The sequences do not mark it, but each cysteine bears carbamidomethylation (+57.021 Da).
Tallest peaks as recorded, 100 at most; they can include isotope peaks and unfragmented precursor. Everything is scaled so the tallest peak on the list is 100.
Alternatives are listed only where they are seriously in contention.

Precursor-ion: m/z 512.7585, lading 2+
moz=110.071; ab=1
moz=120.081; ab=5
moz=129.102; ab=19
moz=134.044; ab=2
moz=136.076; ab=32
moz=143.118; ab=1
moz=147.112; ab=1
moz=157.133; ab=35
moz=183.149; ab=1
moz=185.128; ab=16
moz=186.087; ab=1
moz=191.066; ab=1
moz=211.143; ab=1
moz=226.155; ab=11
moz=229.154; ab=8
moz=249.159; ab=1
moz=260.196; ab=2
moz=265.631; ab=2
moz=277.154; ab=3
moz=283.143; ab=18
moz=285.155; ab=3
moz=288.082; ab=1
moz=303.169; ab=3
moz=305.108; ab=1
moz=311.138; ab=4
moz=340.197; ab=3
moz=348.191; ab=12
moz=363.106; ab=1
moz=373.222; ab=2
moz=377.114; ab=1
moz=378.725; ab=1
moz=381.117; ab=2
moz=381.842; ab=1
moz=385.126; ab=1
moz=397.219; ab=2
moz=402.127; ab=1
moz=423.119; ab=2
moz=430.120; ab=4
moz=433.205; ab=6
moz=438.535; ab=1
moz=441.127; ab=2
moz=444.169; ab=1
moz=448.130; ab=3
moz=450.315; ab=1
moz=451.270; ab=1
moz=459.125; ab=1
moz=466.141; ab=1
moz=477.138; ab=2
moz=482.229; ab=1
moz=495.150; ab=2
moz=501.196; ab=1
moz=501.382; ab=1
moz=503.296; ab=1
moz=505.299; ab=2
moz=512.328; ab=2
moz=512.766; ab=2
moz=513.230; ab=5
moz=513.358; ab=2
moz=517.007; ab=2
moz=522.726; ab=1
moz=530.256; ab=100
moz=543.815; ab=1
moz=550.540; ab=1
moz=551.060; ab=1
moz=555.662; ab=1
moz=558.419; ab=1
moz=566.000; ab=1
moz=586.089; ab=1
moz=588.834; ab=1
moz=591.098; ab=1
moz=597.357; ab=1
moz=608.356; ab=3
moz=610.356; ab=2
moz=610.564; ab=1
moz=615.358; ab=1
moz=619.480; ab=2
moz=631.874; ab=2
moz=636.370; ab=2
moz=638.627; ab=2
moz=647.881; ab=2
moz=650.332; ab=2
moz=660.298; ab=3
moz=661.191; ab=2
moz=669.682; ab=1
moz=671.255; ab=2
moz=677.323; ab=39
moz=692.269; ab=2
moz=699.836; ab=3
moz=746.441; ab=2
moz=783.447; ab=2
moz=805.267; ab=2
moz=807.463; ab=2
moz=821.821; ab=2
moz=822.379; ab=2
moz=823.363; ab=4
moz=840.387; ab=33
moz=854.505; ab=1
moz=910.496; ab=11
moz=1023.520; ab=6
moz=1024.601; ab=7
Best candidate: ALYFPKNGD, probability 99%
Molecular formula: C48H69N11O14
Calculated mass: 1023.5025 Da
Precursor error: -0.1 ppm
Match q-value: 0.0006
Fragment ions:
- y1, 134.044
- y2, 191.066
- y3, 305.108
- y4, 433.205
- y5, 530.256
- y5++, 265.631
- y6, 677.323
- y7, 840.387
- b2, 185.128
- b3, 348.191
- y3-NH3, 288.082
- y6-NH3, 660.298
- y7-H2O, 822.379
- y7-NH3, 823.363
- a2, 157.133
- internal PK, 226.155
- internal LY-CO, 249.159
- internal LY, 277.154
- internal YF-CO, 283.143
- internal YF, 311.138
- internal PKN, 340.197
- internal FPK, 373.222
- internal PKNG, 397.219
- imm F, 120.081
- imm Y, 136.076

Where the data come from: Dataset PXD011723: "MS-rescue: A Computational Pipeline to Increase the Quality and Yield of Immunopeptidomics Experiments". Origin (species): Homo sapiens. Sample preparation did not include digestion with a protease. These spectra were measured on Orbitrap Fusion Lumos.